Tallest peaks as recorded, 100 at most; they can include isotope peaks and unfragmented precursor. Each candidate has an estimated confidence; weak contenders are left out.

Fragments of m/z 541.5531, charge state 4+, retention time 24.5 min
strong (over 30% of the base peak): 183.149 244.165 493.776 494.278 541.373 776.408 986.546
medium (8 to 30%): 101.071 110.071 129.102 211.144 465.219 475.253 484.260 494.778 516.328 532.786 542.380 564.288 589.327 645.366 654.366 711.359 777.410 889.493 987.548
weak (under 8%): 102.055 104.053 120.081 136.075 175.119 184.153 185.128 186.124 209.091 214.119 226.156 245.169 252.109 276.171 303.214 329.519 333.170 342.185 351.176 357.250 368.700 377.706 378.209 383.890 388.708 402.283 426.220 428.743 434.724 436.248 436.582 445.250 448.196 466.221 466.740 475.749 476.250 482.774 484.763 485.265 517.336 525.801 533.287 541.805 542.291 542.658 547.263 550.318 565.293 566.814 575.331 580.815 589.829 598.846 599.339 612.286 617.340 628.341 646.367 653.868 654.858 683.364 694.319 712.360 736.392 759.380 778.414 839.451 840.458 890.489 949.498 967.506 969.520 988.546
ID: VNHNVFKQPIPLMENVKR 99%
Modifications: none
Formula: C97H159N29O25S
Intensity explained: 69%
Backbone bonds with an ion: 16 of 17
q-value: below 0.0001
Source protein: Aminoglycoside phosphotransferase domain-containing protein (Amuc_0030, B2UL88)
Position in protein: 50-67
Species: Akkermansia muciniphila
Measured neutral mass: 2162.183 Da
Order not fixed by the main ion series: V1-N2
Annotation: y1+ = 175.119 | y2+ = 303.214 | y3+ = 402.283 | y4+ = 516.328 | y5+ = 645.366 | y6+ = 776.408 | y6++ = 388.708 | y7+ = 889.493 | y7++ = 445.250 | y8+ = 986.546 | y8++ = 493.776 | y8+++ = 329.519 | y9++ = 550.318 | y10++ = 598.846 | b2+ = 214.119 | b3+ = 351.176 | b4+ = 465.219 | b5+ = 564.288 | b6+ = 711.359 | b7+ = 839.451 | b8+ = 967.506 | b8++ = 484.260 | b9++ = 532.786 | b10++ = 589.327 | y5-NH3+ = 628.341 | y6-NH3+ = 759.380 | y7-H2O++ = 436.248 | y8-NH3+ = 969.520 | y11-H2O++ = 653.868 | y11-NH3++ = 654.366 | b3-H2O+ = 333.170 | b4-NH3+ = 448.196 | b5-NH3+ = 547.263 | b8-H2O+ = 949.498 | b8-H2O++ = 475.253 | b10-NH3++ = 580.815 | a2+ = 186.124 | a6+ = 683.364 | PI-CO internal = 183.149 | PI internal = 211.144 | NH internal = 252.109 | FK internal = 276.171 | PLM internal = 342.185 | Q immonium = 101.071 | E immonium = 102.055 | M immonium = 104.053 | H immonium = 110.071 | F immonium = 120.081 | PI-CO internal M+1 = 184.153 | b4+ M+1 = 466.221 | b8++ M+1 = 484.763 | b8++ M+2 = 485.265 | y8++ M+1 = 494.278 | y8++ M+2 = 494.778 | y4+ M+1 = 517.336 | b9++ M+1 = 533.287 | b5+ M+1 = 565.293 | b10++ M+1 = 589.829 | y5+ M+1 = 646.367 | b6+ M+1 = 712.360 | y6+ M+1 = 777.410 | y6+ M+2 = 778.414 | b7+ M+1 = 840.458 | y7+ M+1 = 890.489 | y8+ M+1 = 987.548 | y8+ M+2 = 988.546

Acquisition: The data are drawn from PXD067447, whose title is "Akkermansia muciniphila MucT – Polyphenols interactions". The sample was obtained from Akkermansia muciniphila ATCC BAA-835. Experimental condition: strain: MucT (ATCC BAA-835); material: cells; medium: basal medium; treatment: vehicle control; time: 21 h. Digested with trypsin. The instrument in this experiment was Orbitrap Exploris 480; ions were fragmented by HCD.